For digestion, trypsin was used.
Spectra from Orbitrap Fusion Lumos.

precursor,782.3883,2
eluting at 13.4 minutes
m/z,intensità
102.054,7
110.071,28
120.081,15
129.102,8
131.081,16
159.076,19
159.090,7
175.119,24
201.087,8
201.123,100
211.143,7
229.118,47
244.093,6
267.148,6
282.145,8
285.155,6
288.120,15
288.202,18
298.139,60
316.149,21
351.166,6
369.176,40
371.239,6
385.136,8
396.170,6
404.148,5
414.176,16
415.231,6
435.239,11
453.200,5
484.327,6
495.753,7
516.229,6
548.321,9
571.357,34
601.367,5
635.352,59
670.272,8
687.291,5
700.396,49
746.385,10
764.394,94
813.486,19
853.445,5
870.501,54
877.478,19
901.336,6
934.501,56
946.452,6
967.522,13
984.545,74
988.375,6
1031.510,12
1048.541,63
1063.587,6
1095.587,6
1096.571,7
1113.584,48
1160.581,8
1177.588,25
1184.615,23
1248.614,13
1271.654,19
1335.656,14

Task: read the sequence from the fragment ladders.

In neutral form, the 2+ precursor at m/z 782.3883 has a mass of 1562.762 Da.

y series read C-terminus first; origin at water plus a proton (19.018):
y1 175.119: +156.101 = R
y2 288.202: +113.083 = L/I
y3 435.239: +147.037 = M(+15.99)
y4 548.321: +113.082 = L/I
y5 635.352: +87.031 = S
y6 764.394: +129.042 = E
y7 877.478: +113.084 = L/I
y8 934.501: +57.023 = G
y9 1048.541: +114.040 = N
y10 1177.588: +129.047 = E
y11 1248.614: +71.026 = A
y12 1335.656: +87.042 = S
Spacing between the final y ion and MH+: 228.11 = perhaps D + L/I, or E + V (order unknown)

The b-ion series, read from the N-terminus, with a start of 1.007 (one proton):
b2 229.118: +228.111 = perhaps D + L/I, or E + V, or M + P (order unknown)
b3 316.149: +87.031 = S
b5 516.229: +200.080 = perhaps A + E (order unknown)
b7 687.291: +171.062 = perhaps G + N (order unknown)

The steps fix [gap 228.111]SAENGLESLM[Oxidation]LR, where a mass stands for residues that they leave open. I and L are not distinguished.

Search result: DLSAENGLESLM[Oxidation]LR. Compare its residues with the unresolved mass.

The gap of 228.111 is DL, calculated 228.111.
Total: 1562.761 Da calculated, 1562.762 Da from the precursor.

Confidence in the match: 99%
Labelled peaks: 102.054: E immonium; 131.081: internal-SA-CO; 159.076: internal-SA; 175.119: y1; 201.087: internal-AE; 201.123: a2; 229.118: b2; 244.093: internal-EN; 285.155: internal-NGL; 288.120: internal-SAE; 288.202: y2; 298.139: b3-H2O; 316.149: b3; 369.176: b4-H2O; 371.239: y3-CH4SO; 435.239: y3; 516.229: b5; 548.321: y4; 571.357: y5-CH4SO; 635.352: y5; 670.272: b7-NH3; 687.291: b7; 700.396: y6-CH4SO; 746.385: y6-H2O; 764.394: y6; 813.486: y7-CH4SO; 870.501: y8-CH4SO; 877.478: y7; 934.501: y8; 984.545: y9-CH4SO; 1031.510: y9-NH3; 1048.541: y9; 1113.584: y10-CH4SO; 1177.588: y10; 1184.615: y11-CH4SO; 1248.614: y11; 1271.654: y12-CH4SO; 1335.656: y12